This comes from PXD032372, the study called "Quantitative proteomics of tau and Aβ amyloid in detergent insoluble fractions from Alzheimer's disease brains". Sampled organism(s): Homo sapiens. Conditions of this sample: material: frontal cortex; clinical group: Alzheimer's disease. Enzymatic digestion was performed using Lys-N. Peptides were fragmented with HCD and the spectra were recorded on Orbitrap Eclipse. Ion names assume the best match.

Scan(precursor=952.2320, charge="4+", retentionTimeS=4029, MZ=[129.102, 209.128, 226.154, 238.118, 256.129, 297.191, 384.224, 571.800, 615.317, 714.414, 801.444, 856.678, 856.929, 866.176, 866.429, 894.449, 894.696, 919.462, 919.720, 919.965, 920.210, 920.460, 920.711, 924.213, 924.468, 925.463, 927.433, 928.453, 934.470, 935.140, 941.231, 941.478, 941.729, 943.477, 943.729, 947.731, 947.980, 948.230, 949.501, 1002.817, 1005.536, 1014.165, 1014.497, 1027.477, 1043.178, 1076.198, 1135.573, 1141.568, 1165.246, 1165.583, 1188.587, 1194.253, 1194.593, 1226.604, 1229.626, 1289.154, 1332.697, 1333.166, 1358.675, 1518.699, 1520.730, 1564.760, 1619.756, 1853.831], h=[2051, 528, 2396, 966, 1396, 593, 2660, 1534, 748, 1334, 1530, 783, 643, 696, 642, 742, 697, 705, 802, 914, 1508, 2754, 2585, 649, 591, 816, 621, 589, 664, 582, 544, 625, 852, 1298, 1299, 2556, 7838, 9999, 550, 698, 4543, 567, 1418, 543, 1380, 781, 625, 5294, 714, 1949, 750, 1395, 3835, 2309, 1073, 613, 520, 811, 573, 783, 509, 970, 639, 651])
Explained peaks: 714.41: y6, 801.44: y7, 1005.54: y9, 571.80: y10^2+, 1229.63: y11, 615.32: y11^2+, 1358.68: y12, 1518.70: y13, 1619.76: y14, 1853.83: y16, 927.43: y16^2+, 1027.48: y18^2+, 1520.73: y28^2+, 1014.17: y28^3+, 1043.18: y29^3+, 1076.20: y30^3+, 1141.57: y32^3+, 1165.25: y33^3+, 1194.25: y34^3+, 1226.60: y35^3+, 920.21: y35^4+, 226.15: b2, 384.22: b4, 1289.15: b25^2+, 934.47: b27^3+, 209.13: b2-NH3, 947.73: precursor-H2O^4+, 947.98: precursor-NH3^4+, 238.12: int PSA-H2O, 256.13: int PSA, 920.46: y35^4+ iso1, 920.71: y35^4+ iso2, 948.23: precursor-NH3^4+ iso1, 1014.50: y28^3+ iso1, 1165.58: y33^3+ iso1, 1194.59: y34^3+ iso1
Top hit: KPSAPVVSGPAARATPQHTVSFTC[Carbamidomethyl]ESHGFSPRDITL
Chance of being right: 90%
Calculated monoisotopic mass: 3804.9006 Da | Precursor error: -0.4 ppm | Intensity explained: 76% | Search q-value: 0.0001 | Measured neutral mass: 3804.899 Da